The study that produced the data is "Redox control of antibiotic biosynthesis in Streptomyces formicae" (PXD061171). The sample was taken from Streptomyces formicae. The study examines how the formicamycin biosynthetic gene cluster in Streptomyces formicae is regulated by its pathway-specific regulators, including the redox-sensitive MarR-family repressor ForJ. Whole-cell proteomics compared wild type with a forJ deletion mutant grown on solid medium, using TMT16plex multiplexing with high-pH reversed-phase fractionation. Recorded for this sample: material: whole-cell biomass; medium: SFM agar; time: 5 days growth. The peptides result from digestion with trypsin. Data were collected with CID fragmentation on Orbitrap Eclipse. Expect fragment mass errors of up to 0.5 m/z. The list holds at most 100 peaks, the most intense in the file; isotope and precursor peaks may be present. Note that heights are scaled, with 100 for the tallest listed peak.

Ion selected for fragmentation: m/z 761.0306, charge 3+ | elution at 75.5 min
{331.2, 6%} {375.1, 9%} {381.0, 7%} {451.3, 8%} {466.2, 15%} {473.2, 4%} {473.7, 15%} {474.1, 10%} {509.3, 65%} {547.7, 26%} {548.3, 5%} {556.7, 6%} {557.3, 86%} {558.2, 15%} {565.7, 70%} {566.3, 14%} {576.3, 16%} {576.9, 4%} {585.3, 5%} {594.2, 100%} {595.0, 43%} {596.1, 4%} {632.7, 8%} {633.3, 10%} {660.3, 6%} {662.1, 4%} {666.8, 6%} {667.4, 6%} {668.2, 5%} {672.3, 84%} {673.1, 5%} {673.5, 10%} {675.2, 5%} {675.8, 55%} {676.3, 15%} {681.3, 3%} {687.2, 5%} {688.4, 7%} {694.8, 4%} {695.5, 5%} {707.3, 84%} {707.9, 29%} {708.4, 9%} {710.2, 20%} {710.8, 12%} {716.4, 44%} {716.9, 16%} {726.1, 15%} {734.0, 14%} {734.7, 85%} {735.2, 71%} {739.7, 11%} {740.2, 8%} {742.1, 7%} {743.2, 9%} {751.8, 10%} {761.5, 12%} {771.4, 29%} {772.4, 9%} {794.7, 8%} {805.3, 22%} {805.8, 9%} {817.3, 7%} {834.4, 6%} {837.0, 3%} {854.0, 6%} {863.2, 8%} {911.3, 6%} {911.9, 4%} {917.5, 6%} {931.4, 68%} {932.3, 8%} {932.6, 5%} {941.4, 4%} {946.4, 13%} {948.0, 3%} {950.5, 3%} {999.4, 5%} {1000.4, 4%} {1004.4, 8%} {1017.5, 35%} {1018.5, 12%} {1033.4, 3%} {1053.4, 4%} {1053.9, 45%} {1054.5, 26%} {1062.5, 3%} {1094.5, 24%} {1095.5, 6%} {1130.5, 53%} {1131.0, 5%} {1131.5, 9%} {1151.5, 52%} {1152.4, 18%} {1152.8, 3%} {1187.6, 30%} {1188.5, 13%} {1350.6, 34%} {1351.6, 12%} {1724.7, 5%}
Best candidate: (+304.21)-YGYEEALGYC(+57.02)VDPEGVR, 99%
Formula: C95[13C]7H150N22[15N]2O33S
Calculated mass: 2280.0693 Da
Error: +0.3 ppm
Protein: Phosphomannomutase (KY5_5049c, A0A291QEX6)
Residues: 378-394
Species: Streptomyces formicae
Order not fixed by the main ion series: Y1-Y3
Fragment annotation:
331.2: y_3
557.3: y_5
672.3: y_6
771.4: y_7
931.4: y_8
466.2: y_8²⁺
1094.5: y_9
547.7: y_9²⁺
1151.5: y_10
576.3: y_10²⁺
688.4: b_3
817.3: b_4
946.4: b_5
473.7: b_5²⁺
1017.5: b_6
509.3: b_6²⁺
1130.5: b_7
565.7: b_7²⁺
1187.6: b_8
594.2: b_8²⁺
1350.6: b_9
675.8: b_9²⁺
805.3: b_11²⁺
1724.7: b_12
911.3: b_13²⁺
1004.4: b_15²⁺
1053.9: b_16²⁺
999.4: b_6-H2O
585.3: b_8-H2O²⁺
666.8: b_9-H2O²⁺
854.0: b_12-H2O²⁺
558.2: y_5 isotope
772.4: y_7 isotope
932.3: y_8 isotope
1000.4: b_6-H2O isotope
1018.5: b_6 isotope
1095.5: y_9 isotope
1152.4: y_10 isotope
1188.5: b_8 isotope
1351.6: b_9 isotope